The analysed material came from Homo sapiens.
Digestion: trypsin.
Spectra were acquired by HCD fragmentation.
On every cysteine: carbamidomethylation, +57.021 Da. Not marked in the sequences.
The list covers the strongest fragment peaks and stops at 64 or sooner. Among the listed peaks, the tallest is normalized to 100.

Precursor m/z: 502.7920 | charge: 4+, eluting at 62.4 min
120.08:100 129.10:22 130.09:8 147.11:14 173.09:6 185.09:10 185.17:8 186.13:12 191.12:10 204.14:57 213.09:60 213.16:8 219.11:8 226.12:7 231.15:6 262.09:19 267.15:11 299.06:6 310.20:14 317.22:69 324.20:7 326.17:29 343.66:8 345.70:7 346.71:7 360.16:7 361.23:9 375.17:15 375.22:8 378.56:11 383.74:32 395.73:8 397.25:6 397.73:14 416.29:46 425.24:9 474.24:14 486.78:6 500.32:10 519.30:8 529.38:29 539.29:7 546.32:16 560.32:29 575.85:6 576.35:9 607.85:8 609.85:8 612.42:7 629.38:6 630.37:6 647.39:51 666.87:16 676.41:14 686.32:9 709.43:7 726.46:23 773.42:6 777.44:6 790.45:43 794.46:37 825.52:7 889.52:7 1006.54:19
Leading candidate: KKATAFFPDLVNM[Oxidation]LVLGK
Estimated confidence: near certain, 99%
PTMs: oxidation on M13; Chemical formula: C94H154N22O24S; Monoisotopic mass: 2007.1227 Da; From protein: Protein-arginine deiminase type-3 (PADI3, Q9ULW8); Measured neutral mass: 2007.139 Da
Peak identities:
immonium F: 120.08
b2++: 129.10
y1-NH3+: 130.09
y1+: 147.11
int(AT): 173.09
int(PD-CO): 185.09
int(LV-CO): 185.17
y2-H2O+: 186.13
int(AF-CO): 191.12
y2+: 204.14
int(PD): 213.09
int(LV): 213.16
int(AF): 219.11
int(NM[Oxidation]): 262.09
y3+: 317.22
b6++: 324.20
int(PDL): 326.17
int(FPD): 360.16
int(NM[Oxidation]L): 375.17
y7++: 395.73
b7++: 397.73
y4+: 416.29
int(PDLV): 425.24
int(LVNM[Oxidation]): 474.24
b5+: 500.32
y5+: 529.38
int(PDLVN): 539.29
b10++: 560.32
y11-CH4SO++: 575.85
y11++: 607.85
b11++: 609.85
b6-H2O+: 629.38
b6-NH3+: 630.37
b6+: 647.39
b12++: 666.87
y6+: 676.41
y7-CH4SO+: 726.46
y7-NH3+: 773.42
b7-NH3+: 777.44
y7+: 790.45
b7+: 794.46
y8+: 889.52
b9+: 1006.54